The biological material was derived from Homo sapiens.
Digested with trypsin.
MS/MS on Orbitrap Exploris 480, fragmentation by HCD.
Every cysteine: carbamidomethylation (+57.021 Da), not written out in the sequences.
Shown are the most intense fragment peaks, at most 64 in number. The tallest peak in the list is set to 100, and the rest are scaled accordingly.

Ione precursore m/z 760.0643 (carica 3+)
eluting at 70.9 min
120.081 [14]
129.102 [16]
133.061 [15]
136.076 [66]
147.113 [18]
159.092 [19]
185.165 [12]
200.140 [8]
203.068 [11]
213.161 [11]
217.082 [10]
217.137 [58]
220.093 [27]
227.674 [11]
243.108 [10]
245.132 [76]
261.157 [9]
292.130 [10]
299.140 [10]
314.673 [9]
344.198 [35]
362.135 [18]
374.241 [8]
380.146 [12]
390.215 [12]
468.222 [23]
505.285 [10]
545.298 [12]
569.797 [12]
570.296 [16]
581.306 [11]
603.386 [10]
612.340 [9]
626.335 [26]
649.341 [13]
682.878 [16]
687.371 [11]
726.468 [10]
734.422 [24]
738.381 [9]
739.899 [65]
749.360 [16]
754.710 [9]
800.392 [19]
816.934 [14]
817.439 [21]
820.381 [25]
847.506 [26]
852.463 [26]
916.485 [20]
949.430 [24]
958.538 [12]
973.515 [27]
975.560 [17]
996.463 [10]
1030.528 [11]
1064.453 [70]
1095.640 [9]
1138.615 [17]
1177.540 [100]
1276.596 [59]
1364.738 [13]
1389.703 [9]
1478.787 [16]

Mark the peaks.
133.061: y1 +N, 220.093: y2 +S, 800.392: y8, 726.468: b6, 569.797: b9 2+ +HCD, 626.335: b10 2+ +L, 1364.738: b11 +I, 682.878: b11 2+, 1478.787: b12 +N, 739.899: b12 2+, 816.934: b14 2+ +PG, 852.463: b15 2+ +A, 916.485: b16 2+ +Q, 973.515: b17 2+ +N, 203.068: y2-NH3, 468.222: internal PGAQN, 581.306: internal PGAQNI, 120.081: F immonium, 570.296: b9 2+ isotope, 817.439: b14 2+ isotope

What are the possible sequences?
FRVPLLHCDLINPGAQNISN [0.99]

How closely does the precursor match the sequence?
The expected m/z is 760.0635, making the error +1.0 ppm.

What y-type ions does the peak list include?
y1, y2 and y8.